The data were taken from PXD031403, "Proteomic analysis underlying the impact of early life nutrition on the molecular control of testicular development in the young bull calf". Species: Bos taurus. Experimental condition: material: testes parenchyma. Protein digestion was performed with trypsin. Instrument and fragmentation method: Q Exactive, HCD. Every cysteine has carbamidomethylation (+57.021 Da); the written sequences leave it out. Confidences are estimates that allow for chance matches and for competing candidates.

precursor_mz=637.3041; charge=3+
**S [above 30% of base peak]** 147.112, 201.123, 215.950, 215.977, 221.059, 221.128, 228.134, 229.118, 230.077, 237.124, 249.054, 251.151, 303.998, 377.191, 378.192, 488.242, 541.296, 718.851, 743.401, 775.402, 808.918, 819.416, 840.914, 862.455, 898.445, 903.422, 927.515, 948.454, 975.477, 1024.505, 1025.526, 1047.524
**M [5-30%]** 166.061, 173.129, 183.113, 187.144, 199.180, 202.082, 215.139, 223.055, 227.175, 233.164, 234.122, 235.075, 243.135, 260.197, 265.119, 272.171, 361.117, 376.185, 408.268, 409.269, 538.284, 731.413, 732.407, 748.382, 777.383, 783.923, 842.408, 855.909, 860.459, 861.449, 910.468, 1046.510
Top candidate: NDMLERVEETTM(+15.99)QGLK
Confidence in the match: very likely
Modifications: oxidation on M12 | Monoisotopic mass: 1908.8921 Da | Precursor error: -0.9 ppm | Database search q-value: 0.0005 | Protein match: Very long-chain specific acyl-CoA dehydrogenase, mitochondrial (ACADVL, P48818)
Peak annotations: 775.402 is y13++ | 147.112 is y1 | 840.914 is y14++ | 230.077 is b2 | 808.918 is y14-CH4SO++ | 718.851 is y12++ | 743.401 is y13-CH4SO++ | 898.445 is y15++ | 202.082 is a2 | 260.197 is y2 | 777.383 is y7-NH3 | 361.117 is b3